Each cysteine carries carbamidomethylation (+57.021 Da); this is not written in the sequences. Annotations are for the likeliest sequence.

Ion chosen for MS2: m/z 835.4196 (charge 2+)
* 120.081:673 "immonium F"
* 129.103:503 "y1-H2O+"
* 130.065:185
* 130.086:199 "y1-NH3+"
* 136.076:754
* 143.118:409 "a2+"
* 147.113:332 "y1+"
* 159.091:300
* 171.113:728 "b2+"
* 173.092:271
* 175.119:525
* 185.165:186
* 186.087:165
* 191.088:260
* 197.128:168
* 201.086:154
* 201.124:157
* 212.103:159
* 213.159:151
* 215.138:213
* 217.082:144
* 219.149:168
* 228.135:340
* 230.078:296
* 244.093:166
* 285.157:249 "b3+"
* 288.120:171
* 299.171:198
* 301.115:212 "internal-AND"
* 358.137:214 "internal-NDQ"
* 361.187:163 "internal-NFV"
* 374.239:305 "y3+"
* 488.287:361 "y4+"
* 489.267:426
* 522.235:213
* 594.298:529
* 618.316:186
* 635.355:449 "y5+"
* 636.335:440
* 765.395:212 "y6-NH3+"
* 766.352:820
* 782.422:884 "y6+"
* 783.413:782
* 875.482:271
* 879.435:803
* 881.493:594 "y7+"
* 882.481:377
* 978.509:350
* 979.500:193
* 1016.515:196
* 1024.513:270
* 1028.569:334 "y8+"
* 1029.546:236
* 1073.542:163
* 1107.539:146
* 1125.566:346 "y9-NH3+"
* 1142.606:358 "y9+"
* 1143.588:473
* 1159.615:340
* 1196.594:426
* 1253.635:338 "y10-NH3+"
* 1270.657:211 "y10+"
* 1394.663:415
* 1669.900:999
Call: VANDQNFVFFNNLK
Assignment confidence: 99%
Modifications: none | Monoisotopic mass: 1668.8260 Da | Error: -0.8 ppm | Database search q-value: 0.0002 | Protein: General stress protein 16U (yceD8, A0ABY3Z8F8) | Position in protein: 54-67 | Precursor neutral mass: 1668.825 Da

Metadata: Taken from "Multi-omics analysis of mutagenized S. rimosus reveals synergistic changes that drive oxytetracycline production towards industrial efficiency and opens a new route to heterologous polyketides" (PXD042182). The sample was taken from Streptomyces rimosus subsp. rimosus. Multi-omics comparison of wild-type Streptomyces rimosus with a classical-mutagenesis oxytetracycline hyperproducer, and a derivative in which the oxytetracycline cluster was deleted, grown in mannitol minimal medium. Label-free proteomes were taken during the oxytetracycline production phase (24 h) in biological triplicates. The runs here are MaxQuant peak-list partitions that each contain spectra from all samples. Sample details: material: cells. The protease used was trypsin. Measurements were performed with Q Exactive HF as the instrument. Note that fragments of known charge are reported as if singly charged.